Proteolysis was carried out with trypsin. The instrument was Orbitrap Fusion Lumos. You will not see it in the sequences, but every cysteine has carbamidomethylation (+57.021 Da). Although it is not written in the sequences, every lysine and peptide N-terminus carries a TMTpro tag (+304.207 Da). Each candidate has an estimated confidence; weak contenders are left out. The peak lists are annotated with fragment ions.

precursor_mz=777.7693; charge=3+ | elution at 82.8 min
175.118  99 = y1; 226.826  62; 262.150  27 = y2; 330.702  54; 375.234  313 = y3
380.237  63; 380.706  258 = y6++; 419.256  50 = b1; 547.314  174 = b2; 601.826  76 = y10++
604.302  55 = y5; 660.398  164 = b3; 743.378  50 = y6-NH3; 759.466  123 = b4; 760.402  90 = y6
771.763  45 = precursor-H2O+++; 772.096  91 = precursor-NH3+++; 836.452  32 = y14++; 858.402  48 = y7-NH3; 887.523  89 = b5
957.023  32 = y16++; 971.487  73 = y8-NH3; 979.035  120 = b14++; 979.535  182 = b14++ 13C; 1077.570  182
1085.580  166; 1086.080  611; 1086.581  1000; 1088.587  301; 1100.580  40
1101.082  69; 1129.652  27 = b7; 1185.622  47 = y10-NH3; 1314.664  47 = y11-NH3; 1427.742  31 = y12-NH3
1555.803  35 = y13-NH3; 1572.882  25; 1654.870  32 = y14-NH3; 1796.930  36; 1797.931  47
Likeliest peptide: NQIVQLETILDRNDISR, probability 99%
Error: -0.8 ppm; Intensity explained: 48%; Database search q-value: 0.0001; Order not shown by the fragments: L6-E7, T8-D11, N13-D14